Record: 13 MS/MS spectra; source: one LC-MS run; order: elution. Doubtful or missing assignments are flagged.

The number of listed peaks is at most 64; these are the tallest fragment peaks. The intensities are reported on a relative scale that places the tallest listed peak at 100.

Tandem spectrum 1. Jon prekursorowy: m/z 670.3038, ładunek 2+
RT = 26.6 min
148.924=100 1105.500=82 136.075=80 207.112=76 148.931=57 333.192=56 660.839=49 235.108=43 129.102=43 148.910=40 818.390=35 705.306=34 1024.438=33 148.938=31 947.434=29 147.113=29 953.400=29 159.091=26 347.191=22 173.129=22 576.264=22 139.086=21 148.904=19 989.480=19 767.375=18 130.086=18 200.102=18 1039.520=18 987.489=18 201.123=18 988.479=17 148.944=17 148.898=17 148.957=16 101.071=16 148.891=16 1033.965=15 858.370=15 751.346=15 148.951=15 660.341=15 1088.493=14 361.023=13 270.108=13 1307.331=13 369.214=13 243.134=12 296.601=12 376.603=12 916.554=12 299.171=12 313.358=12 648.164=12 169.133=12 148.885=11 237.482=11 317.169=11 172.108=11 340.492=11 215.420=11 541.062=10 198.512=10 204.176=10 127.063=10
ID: YAGTEIENDGE[+14.0157]K
Estimated confidence: 0.85
Could also be: anything else - 0.15
Ions assigned: 1105.50 (y10), 136.08 (imm Y), 207.11 (a2), 235.11 (b2), 129.10 (y1-H2O), 818.39 (y7), 705.31 (y6), 947.43 (y8), 147.11 (y1), 347.19 (y3), 576.26 (y5), 130.09 (y1-NH3)

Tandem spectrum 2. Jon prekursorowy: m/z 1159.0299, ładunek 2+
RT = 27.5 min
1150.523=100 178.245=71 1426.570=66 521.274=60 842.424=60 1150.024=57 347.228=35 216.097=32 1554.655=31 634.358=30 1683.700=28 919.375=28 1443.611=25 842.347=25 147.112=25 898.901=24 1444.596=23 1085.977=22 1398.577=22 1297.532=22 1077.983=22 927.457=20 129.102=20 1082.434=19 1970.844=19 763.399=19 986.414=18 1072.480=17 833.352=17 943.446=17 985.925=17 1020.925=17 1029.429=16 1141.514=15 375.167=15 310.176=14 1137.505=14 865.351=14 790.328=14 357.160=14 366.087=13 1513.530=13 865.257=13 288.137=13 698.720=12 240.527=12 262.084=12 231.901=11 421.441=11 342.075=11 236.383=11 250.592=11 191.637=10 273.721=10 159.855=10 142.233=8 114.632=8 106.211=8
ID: TNSESDREYTNEKDLM[+57.0215]SLK
Estimated confidence: 0.30
Could also be: TNSESDREYTNEKD[+57.0215]LMSLK - 0.25; TNSESDREYTNEK[+57.0215]DLMSLK - 0.15; anything else - 0.30
The peaks do not settle the modification site.
Ions assigned under the best match: 1150.52 (parent-NH3++), 1426.57 (b12), 842.42 (y13++), 1150.02 (parent-H2O++), 347.23 (y3), 216.10 (b2), 1554.66 (b13), 919.38 (b8), 147.11 (y1), 1085.98 (b18++), 1398.58 (a12), 1297.53 (b11), 129.10 (y1-H2O), 1082.43 (b9), 1970.84 (b16), 763.40 (y6), 943.45 (y15++), 985.93 (b16++), 1020.93 (b17-NH3++), 1029.43 (b17++), 790.33 (b7)

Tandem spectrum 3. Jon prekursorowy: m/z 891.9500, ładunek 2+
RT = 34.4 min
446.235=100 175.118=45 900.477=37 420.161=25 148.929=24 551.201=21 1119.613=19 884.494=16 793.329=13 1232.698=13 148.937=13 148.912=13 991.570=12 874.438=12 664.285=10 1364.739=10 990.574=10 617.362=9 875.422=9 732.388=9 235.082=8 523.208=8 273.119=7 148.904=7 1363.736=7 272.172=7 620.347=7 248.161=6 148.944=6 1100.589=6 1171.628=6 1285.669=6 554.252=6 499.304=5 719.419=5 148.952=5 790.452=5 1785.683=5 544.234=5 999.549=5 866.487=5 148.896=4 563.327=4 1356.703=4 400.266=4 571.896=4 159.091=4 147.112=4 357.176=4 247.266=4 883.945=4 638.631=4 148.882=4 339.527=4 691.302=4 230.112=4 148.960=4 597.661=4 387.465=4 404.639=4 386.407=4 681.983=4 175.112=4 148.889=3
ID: HN[-17.0265]GQMLEVTAVGYKPR
Estimated confidence: 0.65
Could also be: HNGQ[-17.0265]MLEVTAVGYKPR - 0.10; anything else - 0.25
The peaks do not settle the modification site.
Ions assigned under the best match: 175.12 (y1), 420.16 (b4), 551.20 (b5), 1119.61 (y10), 793.33 (b7), 1232.70 (y11), 664.29 (b6), 1364.74 (y12 M+1), 990.57 (y9), 235.08 (b2), 523.21 (a5), 1363.74 (y12), 272.17 (y2), 620.35 (y5), 719.42 (y6), 790.45 (y7), 563.33 (y4), 400.27 (y3)

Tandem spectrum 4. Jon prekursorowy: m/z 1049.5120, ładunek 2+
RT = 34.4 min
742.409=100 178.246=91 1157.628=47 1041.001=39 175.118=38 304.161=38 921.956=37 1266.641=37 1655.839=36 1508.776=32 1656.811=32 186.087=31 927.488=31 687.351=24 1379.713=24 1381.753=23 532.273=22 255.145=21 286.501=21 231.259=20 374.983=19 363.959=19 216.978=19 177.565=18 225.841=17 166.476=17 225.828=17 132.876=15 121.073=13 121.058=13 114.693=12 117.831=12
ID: NAAGEFELD[-18.0106]KNGQPIVEER
Estimated confidence: 0.85
Could also be: anything else - 0.15
Ions assigned: 742.41 (y6), 1041.00 (parent-NH3++), 175.12 (y1), 304.16 (y2), 1266.64 (y11), 1655.84 (y14), 1508.78 (y13), 186.09 (b2), 927.49 (y8), 1379.71 (y12), 532.27 (y4)

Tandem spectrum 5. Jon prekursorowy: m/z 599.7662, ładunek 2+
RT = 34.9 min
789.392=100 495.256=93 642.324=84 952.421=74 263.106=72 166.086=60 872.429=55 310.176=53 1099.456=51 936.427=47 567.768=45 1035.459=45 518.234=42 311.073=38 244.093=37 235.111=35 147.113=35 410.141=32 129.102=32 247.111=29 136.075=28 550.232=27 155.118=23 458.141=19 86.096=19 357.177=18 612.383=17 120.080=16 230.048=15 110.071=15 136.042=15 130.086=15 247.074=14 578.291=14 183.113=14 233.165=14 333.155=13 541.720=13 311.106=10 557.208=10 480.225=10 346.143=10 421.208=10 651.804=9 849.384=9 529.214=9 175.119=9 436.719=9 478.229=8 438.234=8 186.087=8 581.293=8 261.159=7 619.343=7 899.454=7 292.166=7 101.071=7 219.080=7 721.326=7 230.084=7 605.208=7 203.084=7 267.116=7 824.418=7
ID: VM[+31.9898]M[+15.9949]FFGQYK
Estimated confidence: 0.90
Ions assigned: 789.39 (y6), 495.26 (y4), 642.32 (y5), 263.11 (b2), 872.43 (y7-CH4SO), 310.18 (y2), 1099.46 (y8), 936.43 (y7), 567.77 (parent-CH4SO++), 1035.46 (y8-CH4SO), 518.23 (y8-CH4SO++), 311.07 (internal M[+31.9898]M[+15.9949]), 235.11 (a2), 147.11 (y1), 410.14 (b3), 129.10 (y1-H2O), 136.08 (imm Y), 550.23 (y8++), 458.14 (internal M[+31.9898]M[+15.9949]F), 120.08 (imm F), 130.09 (y1-NH3), 333.16 (internal FGQ), 541.72 (y8-NH3++), 557.21 (b4), 480.23 (internal FFGQ), 346.14 (b3-CH4SO), 421.21 (y3-NH3), 529.21 (a4), 478.23 (y4-NH3), 438.23 (y3), 186.09 (internal GQ), 292.17 (y2-H2O), 101.07 (imm Q), 605.21 (internal M[+31.9898]M[+15.9949]FF)

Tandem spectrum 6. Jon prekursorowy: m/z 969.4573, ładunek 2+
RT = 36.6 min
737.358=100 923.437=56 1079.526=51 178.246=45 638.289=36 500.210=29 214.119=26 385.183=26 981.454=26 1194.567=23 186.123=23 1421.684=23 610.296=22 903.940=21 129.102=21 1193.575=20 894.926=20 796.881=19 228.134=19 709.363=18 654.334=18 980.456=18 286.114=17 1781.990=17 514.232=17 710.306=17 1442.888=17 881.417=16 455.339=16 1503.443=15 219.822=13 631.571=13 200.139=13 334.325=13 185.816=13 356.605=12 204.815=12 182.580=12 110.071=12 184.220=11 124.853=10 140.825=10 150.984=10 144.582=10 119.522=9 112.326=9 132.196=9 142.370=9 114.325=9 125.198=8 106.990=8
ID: ADKDAHVWGVNLDGNNVN
Estimated confidence: 0.90
Ions assigned: 737.36 (b7), 923.44 (b8), 1079.53 (b10), 638.29 (b6), 500.21 (y5-NH3), 214.12 (y2-H2O), 385.18 (internal GNNV), 1421.68 (b13), 610.30 (a6), 1193.58 (b11), 894.93 (b17-NH3++), 796.88 (b15++), 709.36 (a7), 980.46 (b9), 286.11 (internal GNN), 110.07 (imm H)

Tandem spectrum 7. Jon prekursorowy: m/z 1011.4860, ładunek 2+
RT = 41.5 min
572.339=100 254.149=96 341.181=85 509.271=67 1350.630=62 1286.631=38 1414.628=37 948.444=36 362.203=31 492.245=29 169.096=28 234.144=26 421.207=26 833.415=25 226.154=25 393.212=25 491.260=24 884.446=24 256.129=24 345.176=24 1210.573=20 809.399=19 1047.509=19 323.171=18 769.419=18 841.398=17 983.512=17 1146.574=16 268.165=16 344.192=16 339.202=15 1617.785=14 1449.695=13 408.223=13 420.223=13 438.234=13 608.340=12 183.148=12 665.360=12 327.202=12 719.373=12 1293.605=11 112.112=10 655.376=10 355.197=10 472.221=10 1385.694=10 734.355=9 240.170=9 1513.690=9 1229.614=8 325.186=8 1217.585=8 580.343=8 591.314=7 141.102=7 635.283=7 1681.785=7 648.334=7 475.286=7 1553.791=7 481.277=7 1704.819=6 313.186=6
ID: [+42.0106]-INSPAVGMYVDNM[+15.9949]PIQSK
Estimated confidence: 0.75
Could also be: anything else - 0.25
Ions assigned: 572.34 (y5), 948.44 (y8), 362.20 (y3), 234.14 (y2), 833.42 (y7), 884.45 (y8-CH4SO), 256.13 (internal SPA), 345.18 (y3-NH3), 1210.57 (y10), 1047.51 (y9), 769.42 (y7-CH4SO), 983.51 (y9-CH4SO), 1146.57 (y10-CH4SO), 268.17 (internal PAV), 344.19 (y3-H2O), 339.20 (internal PIQ), 719.37 (y6), 655.38 (y6-CH4SO), 355.20 (internal SPAV), 472.22 (internal NM[+15.9949]PI), 325.19 (internal PAVG), 475.29 (y4)

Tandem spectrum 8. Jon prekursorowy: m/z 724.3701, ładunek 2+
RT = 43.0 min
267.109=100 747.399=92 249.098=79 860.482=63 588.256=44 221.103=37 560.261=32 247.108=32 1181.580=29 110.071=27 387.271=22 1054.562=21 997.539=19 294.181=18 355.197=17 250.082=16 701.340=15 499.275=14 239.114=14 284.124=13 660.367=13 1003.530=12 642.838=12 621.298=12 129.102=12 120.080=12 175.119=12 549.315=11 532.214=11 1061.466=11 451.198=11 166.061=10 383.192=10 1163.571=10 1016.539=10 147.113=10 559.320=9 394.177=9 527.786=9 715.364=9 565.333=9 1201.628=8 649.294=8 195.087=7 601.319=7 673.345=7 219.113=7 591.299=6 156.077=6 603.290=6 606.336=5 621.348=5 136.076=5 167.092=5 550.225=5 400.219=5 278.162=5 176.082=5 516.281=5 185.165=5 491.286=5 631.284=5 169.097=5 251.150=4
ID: [+26.0157]-YGFGHISTGDVLR
Estimated confidence: 0.60
Could also be: anything else - 0.40
Ions assigned: 747.40 (y7), 860.48 (y8), 588.26 (b5), 560.26 (a5), 247.11 (b2), 110.07 (imm H), 387.27 (y3), 1054.56 (y10), 997.54 (y9), 701.34 (b6), 499.28 (y9++), 660.37 (y6), 120.08 (imm F), 175.12 (y1), 1061.47 (b10), 451.20 (b4), 559.32 (y5), 394.18 (b3), 527.79 (y10++), 715.36 (parent-H2O++), 1201.63 (y11), 195.09 (internal GH), 601.32 (y11++), 673.35 (a6), 219.11 (a2), 136.08 (imm Y), 167.09 (internal GH-CO), 251.15 (internal HI)

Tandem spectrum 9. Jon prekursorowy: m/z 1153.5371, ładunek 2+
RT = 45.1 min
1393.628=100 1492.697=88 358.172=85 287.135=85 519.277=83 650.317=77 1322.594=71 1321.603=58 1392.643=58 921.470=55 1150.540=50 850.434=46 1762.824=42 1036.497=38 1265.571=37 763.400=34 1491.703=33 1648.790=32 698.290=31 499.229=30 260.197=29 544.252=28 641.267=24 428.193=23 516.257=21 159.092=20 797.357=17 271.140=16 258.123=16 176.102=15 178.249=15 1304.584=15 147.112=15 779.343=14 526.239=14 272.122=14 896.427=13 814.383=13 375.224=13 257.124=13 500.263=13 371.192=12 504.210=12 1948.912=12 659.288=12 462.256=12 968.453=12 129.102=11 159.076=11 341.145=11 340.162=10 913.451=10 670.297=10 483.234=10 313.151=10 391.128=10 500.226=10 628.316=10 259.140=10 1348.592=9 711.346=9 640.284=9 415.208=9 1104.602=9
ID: TGQAWNGVVAGN[+0.9840]NDASLMGSDIK
Estimated confidence: 0.90
Could also be: TGQAWNGVVAGNN[+0.9840]DASLMGSDIK - 0.10
The peaks do not settle the modification site.
Ions assigned under the best match: 1393.63 (y14), 1492.70 (y15), 358.17 (b4), 287.14 (b3), 519.28 (y5), 650.32 (y6), 1322.59 (y13), 921.47 (y9), 1150.54 (y11), 850.43 (y8), 1762.82 (y18), 1036.50 (y10), 1265.57 (y12), 763.40 (y7), 1648.79 (y17), 698.29 (b7-NH3), 260.20 (y2), 544.25 (b5), 641.27 (b6-NH3), 516.26 (a5), 159.09 (imm W), 797.36 (b8-NH3), 271.14 (internal NGV), 258.12 (internal AW), 1304.58 (y13-H2O), 147.11 (y1), 526.24 (b5-H2O), 896.43 (b9-NH3), 814.38 (b8), 375.22 (y3), 257.12 (internal GQA), 1948.91 (y19), 462.26 (y4), 129.10 (y1-H2O), 159.08 (b2), 341.15 (b4-NH3), 340.16 (b4-H2O), 913.45 (b9), 391.13 (internal MGSD), 500.23 (internal QAWN), 259.14 (a3), 640.28 (b6-H2O)

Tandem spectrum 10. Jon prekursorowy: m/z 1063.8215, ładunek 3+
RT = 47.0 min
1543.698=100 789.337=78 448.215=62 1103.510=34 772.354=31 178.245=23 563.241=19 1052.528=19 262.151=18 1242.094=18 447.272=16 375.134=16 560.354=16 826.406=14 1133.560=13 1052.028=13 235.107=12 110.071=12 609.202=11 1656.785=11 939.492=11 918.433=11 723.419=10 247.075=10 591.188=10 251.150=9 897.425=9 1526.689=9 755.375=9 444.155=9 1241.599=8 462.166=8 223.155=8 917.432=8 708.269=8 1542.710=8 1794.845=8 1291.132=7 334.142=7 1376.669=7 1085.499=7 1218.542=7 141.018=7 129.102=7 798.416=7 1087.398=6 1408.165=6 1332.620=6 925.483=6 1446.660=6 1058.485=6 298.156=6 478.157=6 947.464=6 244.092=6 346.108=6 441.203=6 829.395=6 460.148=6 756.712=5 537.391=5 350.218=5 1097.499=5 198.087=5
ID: MDQSM[+15.9949]VTDYPLVHIPEVDWKPEN[+0.9840]GESR
Estimated confidence: 0.99
Ions assigned: 1543.70 (y13), 789.34 (y7), 448.22 (y4), 1103.51 (y9), 772.35 (y13++), 563.24 (y5), 1052.53 (y18++ M+1), 262.15 (y2), 1242.09 (y21++ M+1), 447.27 (internal PLVH), 375.13 (b3), 560.35 (internal PLVHI), 1133.56 (y19++), 1052.03 (y18++), 110.07 (imm H), 609.20 (b5), 1656.79 (y14), 247.08 (b2), 591.19 (b5-H2O), 251.15 (internal HI), 897.43 (y15++), 755.38 (internal PEVDWK), 444.16 (b4-H2O), 1241.60 (y21++), 462.17 (b4), 223.16 (internal HI-CO), 917.43 (y8), 708.27 (b6), 1291.13 (y22++), 334.14 (internal SM[+15.9949]V), 1085.50 (y9-H2O), 1218.54 (y10), 1087.40 (b9), 1408.17 (y24++), 1332.62 (b12-CH4SO), 1446.66 (y12), 478.16 (internal DQSM[+15.9949]), 244.09 (internal DQ), 350.22 (internal LVH)

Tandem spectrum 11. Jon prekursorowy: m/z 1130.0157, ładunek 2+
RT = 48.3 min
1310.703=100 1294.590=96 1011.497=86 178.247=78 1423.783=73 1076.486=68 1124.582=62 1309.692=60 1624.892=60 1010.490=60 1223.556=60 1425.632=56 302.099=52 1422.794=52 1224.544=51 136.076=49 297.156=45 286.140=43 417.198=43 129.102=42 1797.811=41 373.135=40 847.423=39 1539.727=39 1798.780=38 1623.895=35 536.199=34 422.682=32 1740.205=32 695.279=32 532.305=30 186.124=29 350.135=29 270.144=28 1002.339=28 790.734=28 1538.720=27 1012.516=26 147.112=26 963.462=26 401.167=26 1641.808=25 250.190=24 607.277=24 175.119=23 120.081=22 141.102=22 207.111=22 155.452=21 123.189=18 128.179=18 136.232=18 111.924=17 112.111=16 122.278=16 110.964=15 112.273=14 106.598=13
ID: VSQFSGDLMAFNDEGEE[+14.0157]ITR
Estimated confidence: 0.30
Could also be: anything else - 0.70
Ions assigned: 1294.59 (y11), 1076.49 (y9), 1223.56 (y10), 1425.63 (y12), 302.10 (internal DEG), 297.16 (b3-H2O), 286.14 (internal GDL), 1797.81 (y16), 847.42 (y7), 1539.73 (y13 M+1), 532.31 (y4), 1538.72 (y13), 175.12 (y1), 120.08 (imm F)

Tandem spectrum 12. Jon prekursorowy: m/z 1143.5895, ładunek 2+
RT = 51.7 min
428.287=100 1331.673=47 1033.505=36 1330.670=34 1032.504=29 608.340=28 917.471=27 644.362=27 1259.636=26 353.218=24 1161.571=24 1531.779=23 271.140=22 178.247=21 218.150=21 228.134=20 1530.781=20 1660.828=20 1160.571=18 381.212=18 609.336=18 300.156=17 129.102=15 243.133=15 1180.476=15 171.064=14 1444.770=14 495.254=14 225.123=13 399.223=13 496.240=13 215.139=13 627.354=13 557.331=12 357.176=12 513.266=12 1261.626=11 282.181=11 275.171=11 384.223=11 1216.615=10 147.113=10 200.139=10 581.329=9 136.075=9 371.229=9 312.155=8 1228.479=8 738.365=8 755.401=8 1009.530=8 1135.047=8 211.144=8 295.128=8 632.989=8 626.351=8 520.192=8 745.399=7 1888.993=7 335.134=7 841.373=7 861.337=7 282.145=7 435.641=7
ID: no peptide assigned

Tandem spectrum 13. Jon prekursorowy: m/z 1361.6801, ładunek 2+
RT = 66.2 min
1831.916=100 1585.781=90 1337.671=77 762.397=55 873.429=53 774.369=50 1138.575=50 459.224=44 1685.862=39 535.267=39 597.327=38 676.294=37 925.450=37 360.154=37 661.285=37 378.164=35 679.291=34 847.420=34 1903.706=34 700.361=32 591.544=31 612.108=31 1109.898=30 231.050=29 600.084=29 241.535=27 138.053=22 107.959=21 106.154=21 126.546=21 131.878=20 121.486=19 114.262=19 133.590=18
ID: EFTVSDLVFVTFAQGK[+27.9949]YNLTSEAK
Estimated confidence: 0.40
Could also be: anything else - 0.60
Ions assigned: 1831.92 (y16), 1585.78 (y14), 1337.67 (y12), 762.40 (y7), 873.43 (b8-H2O), 774.37 (b7-H2O), 1138.58 (y10), 459.22 (b4-H2O), 535.27 (y5), 925.45 (y8), 360.15 (b3-H2O), 661.29 (b6-H2O), 378.16 (b3), 679.29 (b6)

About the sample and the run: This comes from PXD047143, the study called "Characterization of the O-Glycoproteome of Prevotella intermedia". The sample is from Prevotella intermedia ATCC 25611 = DSM 20706. Prevotella intermedia was fractionated into membrane, soluble, detergent-extracted inner membrane and outer membrane vesicle samples to characterise its O-glycoproteome. Some membrane and vesicle samples were partially deglycosylated with trifluoromethanesulfonic acid. Proteins were separated by SDS-PAGE into 12 gel segments, digested and analysed by LC-MS/MS. Experimental condition: strain: ATCC 25611. The proteins had been digested by trypsin. Instrument | Orbitrap Fusion Lumos.